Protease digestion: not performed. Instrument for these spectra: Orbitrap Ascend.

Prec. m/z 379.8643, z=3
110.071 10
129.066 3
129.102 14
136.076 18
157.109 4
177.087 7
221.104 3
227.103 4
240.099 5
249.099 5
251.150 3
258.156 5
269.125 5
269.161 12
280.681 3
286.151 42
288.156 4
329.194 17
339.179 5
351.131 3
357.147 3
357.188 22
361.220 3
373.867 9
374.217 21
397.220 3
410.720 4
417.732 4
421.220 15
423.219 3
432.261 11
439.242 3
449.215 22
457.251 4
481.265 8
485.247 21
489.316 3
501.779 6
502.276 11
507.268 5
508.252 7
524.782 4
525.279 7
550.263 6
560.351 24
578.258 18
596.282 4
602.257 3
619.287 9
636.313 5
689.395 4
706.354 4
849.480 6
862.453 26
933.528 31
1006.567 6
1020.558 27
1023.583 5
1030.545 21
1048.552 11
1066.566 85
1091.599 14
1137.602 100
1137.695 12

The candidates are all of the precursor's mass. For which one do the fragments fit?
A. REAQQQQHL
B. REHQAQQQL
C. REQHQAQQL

A
Looking at matched b and y ions, we get 6 for A, 1 for B and 1 for C.

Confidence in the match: 99%
Identified fragments: Imm-H 110.071; y2-H2O 251.150; a2 258.156; b2-NH3 269.125; y2 269.161; b2 286.151; a3 329.194; b3-H2O 339.179; b3 357.188; y3 397.220; a4 457.251; b4 485.247; y4-H2O 507.268; y4-NH3 508.252; y4 525.279; b5-NH3 596.282; y5-NH3 636.313
Likely also present: REYEKRVSA, 3+, precursor 379.87. Ions: y2 177.087; b3 449.215; y5 560.351; b4 578.258; y6 689.395; b5 706.354; b6 862.453; b8 1048.552